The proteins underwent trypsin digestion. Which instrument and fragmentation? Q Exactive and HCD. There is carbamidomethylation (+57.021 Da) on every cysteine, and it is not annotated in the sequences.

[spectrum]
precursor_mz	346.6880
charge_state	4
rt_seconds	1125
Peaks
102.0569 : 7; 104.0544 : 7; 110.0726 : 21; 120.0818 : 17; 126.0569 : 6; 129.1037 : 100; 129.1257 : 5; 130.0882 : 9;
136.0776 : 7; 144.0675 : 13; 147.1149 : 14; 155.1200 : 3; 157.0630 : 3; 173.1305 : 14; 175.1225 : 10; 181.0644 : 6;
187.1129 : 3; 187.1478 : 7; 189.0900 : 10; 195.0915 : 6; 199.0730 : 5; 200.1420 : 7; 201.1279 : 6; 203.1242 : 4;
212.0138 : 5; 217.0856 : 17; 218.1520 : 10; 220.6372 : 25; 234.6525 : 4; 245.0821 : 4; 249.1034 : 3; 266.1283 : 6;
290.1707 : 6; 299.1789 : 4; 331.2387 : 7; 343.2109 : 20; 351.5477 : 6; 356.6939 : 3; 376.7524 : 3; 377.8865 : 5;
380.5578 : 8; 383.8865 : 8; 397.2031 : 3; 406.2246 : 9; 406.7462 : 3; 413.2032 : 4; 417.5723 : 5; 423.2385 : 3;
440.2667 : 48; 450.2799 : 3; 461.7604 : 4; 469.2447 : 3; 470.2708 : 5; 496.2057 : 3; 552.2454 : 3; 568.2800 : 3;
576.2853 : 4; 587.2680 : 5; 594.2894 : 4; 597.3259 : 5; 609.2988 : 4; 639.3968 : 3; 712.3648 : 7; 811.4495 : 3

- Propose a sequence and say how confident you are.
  {"DESLKVDEHLAK": "99%"}

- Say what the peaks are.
  147.11 (y1), 218.15 (y2), 331.24 (y3), 234.65 (y4^2), 597.33 (y5), 299.18 (y5^2), 712.36 (y6), 356.69 (y6^2), 811.45 (y7), 406.22 (y7^2), 470.27 (y8^2), 351.55 (y9^3), 380.56 (y10^3), 245.08 (b2), 413.20 (b11^3), 129.10 (y1-18), 130.09 (y1-17), 200.14 (y2-18), 201.13 (y2-17), 290.17 (y5-18^2), 461.76 (y8-17^2), 217.09 (a2), 102.06 (immonium E), 110.07 (immonium H)